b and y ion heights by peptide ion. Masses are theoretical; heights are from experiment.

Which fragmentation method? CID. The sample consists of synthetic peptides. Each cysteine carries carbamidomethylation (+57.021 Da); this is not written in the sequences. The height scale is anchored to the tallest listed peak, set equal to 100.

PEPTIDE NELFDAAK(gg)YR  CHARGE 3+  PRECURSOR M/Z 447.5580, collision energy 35
[
#1 175.119:3 = y1
#2 244.093:21 = b2
#3 290.664:11 = y3++
#4 326.182:10 = y4++
#5 338.182:21 = y2
#6 357.177:11 = b3
#7 361.701:25 = y5++
#8 419.214:11 = y6++
#9 492.749:42 = y7++
#10 502.246:2 = b8++
#11 504.245:2 = b4
#12 549.291:100 = y8++
#13 580.320:17 = y3
#14 583.777:1 = b9++
#15 613.812:12 = y9++
#16 619.272:17 = b5
#17 651.357:7 = y4
#18 690.309:6 = b6
#19 722.394:3 = y5
#20 761.346:2 = b7
#21 837.421:5 = y6
]

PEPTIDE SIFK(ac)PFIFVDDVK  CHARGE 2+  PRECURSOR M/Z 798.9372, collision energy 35
[
#1 348.192:2 = b3
#2 476.235:3 = y4
#3 518.297:20 = b4
#4 575.304:2 = y5
#5 625.345:10 = y10++
#6 698.879:57 = y11++
#7 722.372:11 = y6
#8 762.419:1 = b6
#9 835.456:2 = y7
#10 875.503:5 = b7
#11 982.524:2 = y8
#12 1022.571:1 = b8
#13 1079.577:100 = y9
#14 1121.639:2 = b9
#15 1249.683:6 = y10
#16 1351.693:1 = b11
#17 1396.751:4 = y11
]

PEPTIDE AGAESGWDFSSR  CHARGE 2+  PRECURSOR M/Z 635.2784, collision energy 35
[
#1 200.103:5 = b3
#2 262.151:8 = y2
#3 329.146:17 = b4
#4 349.183:30 = y3
#5 399.182:2 = y6++
#6 416.178:13 = b5
#7 427.693:1 = y7++
#8 471.209:2 = y8++
#9 473.199:12 = b6
#10 496.251:35 = y4
#11 535.731:7 = y9++
#12 571.249:21 = y10++
#13 599.760:8 = y11++
#14 611.278:71 = y5
#15 659.278:19 = b7
#16 774.305:19 = b8
#17 797.358:51 = y6
#18 854.379:85 = y7
#19 921.374:14 = b9
#20 941.411:100 = y8
#21 1008.406:6 = b10
#22 1070.454:13 = y9
#23 1095.438:2 = b11
#24 1141.491:1 = y10
]

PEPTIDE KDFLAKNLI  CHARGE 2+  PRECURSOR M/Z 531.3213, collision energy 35
[
#1 244.129:17 = b2
#2 245.186:14 = y2
#3 359.229:3 = y3
#4 391.198:11 = b3
#5 409.232:14 = b7++
#6 409.760:7 = y7++
#7 465.774:100 = b8++
#8 467.274:3 = y8++
#9 487.324:25 = y4
#10 504.282:24 = b4
#11 558.361:24 = y5
#12 575.319:38 = b5
#13 671.445:15 = y6
#14 703.414:26 = b6
#15 817.457:17 = b7
#16 818.513:33 = y7
#17 930.541:11 = b8
#18 933.540:40 = y8
]

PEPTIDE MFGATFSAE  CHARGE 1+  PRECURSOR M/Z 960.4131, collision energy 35
[
#1 336.138:2 = b3
#2 407.175:6 = b4
#3 453.198:8 = y4
#4 508.222:14 = b5
#5 554.246:24 = y5
#6 625.283:6 = y6
#7 655.291:59 = b6
#8 682.304:35 = y7
#9 742.323:47 = b7
#10 813.360:100 = b8
#11 829.373:16 = y8
]

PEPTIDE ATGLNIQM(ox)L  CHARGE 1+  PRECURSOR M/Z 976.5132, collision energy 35
[
#1 279.137:1 = y2
#2 407.196:20 = y3
#3 457.241:1 = b5
#4 520.280:12 = y4
#5 570.325:18 = b6
#6 634.323:15 = y5
#7 698.383:30 = b7
#8 747.407:7 = y6
#9 804.428:30 = y7
#10 845.419:100 = b8
#11 905.476:4 = y8
]

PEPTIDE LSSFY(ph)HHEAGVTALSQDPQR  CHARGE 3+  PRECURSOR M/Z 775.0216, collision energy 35
[
#1 258.132:3 = y4++
#2 303.178:5 = y2
#3 322.162:3 = y5++
#4 365.678:1 = y6++
#5 400.230:53 = y3
#6 408.160:2 = b6++
#7 422.220:3 = y7++
#8 457.738:4 = y8++
#9 476.689:5 = b7++
#10 508.262:3 = y9++
#11 515.257:25 = y4
#12 541.211:15 = b8++
#13 557.796:5 = y10++
#14 576.729:17 = b9++
#15 586.307:11 = y11++
#16 605.240:17 = b10++
#17 621.826:5 = y12++
#18 643.316:45 = y5
#19 654.774:60 = b11++
#20 678.253:9 = b5
#21 686.347:5 = y13++
#22 705.298:15 = b12++
#23 730.348:98 = y6
#24 740.816:72 = b13++
#25 754.876:27 = y14++
#26 797.359:73 = b14++
#27 815.312:5 = b6
#28 823.406:8 = y15++
#29 840.875:29 = b15++
#30 843.432:57 = y7
#31 904.904:23 = b16++
#32 914.469:44 = y8
#33 944.921:10 = y16++
#34 952.371:13 = b7
#35 962.417:100 = b17++
#36 1015.517:44 = y9
#37 1018.455:8 = y17++
#38 1061.971:24 = y18++
#39 1074.973:9 = b19++
#40 1081.414:12 = b8
#41 1105.487:10 = y19++
#42 1114.585:6 = y10
#43 1152.451:1 = b9
#44 1171.607:10 = y11
#45 1209.472:3 = b10
#46 1242.644:6 = y12
#47 1308.541:5 = b11
#48 1593.710:1 = b14
]

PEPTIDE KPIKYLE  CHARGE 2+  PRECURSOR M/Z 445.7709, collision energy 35
[
#1 148.060:11 = y1
#2 226.155:3 = b2
#3 261.145:5 = y2
#4 276.655:5 = y4++
#5 315.702:1 = b5++
#6 339.239:9 = b3
#7 372.244:16 = b6++
#8 381.723:38 = y6++
#9 424.208:11 = y3
#10 467.334:4 = b4
#11 552.303:7 = y4
#12 630.397:4 = b5
#13 665.387:11 = y5
#14 743.481:20 = b6
#15 762.440:100 = y6
]

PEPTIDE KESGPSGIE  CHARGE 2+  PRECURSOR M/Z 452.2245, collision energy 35
[
#1 148.060:34 = y1
#2 258.145:3 = b2
#3 261.145:6 = y2
#4 318.166:6 = y3
#5 345.177:6 = b3
#6 378.698:26 = b8++
#7 402.198:6 = b4
#8 405.198:2 = y4
#9 499.251:2 = b5
#10 502.251:5 = y5
#11 559.272:7 = y6
#12 586.283:13 = b6
#13 643.305:17 = b7
#14 646.304:9 = y7
#15 756.389:100 = b8
]

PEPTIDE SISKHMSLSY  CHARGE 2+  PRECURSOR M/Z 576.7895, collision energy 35
[
#1 182.081:8 = y1
#2 201.123:18 = b2
#3 269.113:43 = y2
#4 288.155:6 = b3
#5 382.197:5 = y3
#6 386.195:8 = b7++
#7 416.250:2 = b4
#8 433.215:6 = y7++
#9 442.737:16 = b8++
#10 469.229:8 = y4
#11 476.731:100 = y8++
#12 486.253:66 = b9++
#13 533.273:5 = y9++
#14 553.309:5 = b5
#15 600.270:4 = y5
#16 684.350:44 = b6
#17 737.329:12 = y6
#18 771.382:42 = b7
#19 865.424:7 = y7
#20 884.466:49 = b8
#21 952.456:57 = y8
#22 971.498:7 = b9
]

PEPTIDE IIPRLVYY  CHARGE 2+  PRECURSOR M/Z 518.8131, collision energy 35
[
#1 182.081:7 = y1
#2 227.175:28 = b2
#3 345.145:17 = y2
#4 405.729:36 = y6++
#5 428.276:7 = b7++
#6 444.213:1 = y3
#7 462.271:1 = y7++
#8 593.413:1 = b5
#9 692.482:21 = b6
#10 810.451:100 = y6
#11 855.545:11 = b7
]

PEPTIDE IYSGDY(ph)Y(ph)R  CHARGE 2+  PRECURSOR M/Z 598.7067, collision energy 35
[
#1 175.119:1 = y1
#2 277.155:24 = b2
#3 364.187:8 = b3
#4 388.606:2 = y4++
#5 418.149:6 = y2
#6 460.633:29 = y6++
#7 536.235:5 = b5
#8 542.165:30 = y7++
#9 661.178:8 = y3
#10 776.205:7 = y4
#11 833.227:26 = y5
#12 920.259:100 = y6
#13 1022.294:1 = b7
#14 1083.322:3 = y7
]

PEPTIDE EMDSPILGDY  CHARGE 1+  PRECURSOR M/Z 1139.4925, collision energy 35
[
#1 463.149:3 = b4
#2 467.214:7 = y4
#3 560.202:5 = b5
#4 580.298:1 = y5
#5 673.286:33 = b6
#6 677.350:94 = y6
#7 764.383:25 = y7
#8 786.370:82 = b7
#9 843.392:33 = b8
#10 879.409:5 = y8
#11 958.419:100 = b9
]